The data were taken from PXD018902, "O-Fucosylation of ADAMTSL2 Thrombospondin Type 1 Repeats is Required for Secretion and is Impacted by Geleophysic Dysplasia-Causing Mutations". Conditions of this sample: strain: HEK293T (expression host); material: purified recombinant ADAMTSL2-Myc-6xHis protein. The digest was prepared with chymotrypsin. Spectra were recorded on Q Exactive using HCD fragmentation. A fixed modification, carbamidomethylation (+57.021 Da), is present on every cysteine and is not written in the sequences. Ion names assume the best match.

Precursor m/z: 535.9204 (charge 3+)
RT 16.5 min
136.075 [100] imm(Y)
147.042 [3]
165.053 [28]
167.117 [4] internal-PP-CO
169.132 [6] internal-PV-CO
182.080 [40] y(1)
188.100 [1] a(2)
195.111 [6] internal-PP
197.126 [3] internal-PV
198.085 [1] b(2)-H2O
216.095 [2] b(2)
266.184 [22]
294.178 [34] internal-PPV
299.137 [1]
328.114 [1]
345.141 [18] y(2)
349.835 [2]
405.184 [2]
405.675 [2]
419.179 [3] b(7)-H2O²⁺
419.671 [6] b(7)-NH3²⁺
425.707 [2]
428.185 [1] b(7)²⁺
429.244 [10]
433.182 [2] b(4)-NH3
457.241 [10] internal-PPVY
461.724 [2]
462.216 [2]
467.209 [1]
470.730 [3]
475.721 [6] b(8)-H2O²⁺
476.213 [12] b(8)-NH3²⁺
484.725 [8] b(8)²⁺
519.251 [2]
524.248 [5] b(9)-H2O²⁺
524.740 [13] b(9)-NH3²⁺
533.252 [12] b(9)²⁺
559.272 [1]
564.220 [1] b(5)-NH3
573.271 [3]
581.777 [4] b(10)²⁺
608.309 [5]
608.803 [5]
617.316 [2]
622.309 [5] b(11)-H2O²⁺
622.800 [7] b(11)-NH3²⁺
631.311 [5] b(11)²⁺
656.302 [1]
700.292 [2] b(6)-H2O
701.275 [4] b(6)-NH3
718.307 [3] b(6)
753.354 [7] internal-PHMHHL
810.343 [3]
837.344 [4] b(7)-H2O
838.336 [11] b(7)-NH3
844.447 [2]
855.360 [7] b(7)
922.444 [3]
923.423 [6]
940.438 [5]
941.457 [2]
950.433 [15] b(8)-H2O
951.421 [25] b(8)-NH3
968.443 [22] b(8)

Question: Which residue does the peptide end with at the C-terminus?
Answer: Tyrosine [Y].

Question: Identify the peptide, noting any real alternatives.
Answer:
  QSPHMHHLPPVYY - 99%

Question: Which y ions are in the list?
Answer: y1 and y2.

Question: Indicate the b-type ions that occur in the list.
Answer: b2, b6, b7, b8, b9, b10 and b11.

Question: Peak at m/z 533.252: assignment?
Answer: The m/z 533.252 peak is b(9)²⁺, meaning the first 9 residues (QSPHMHHLP), charge 2+.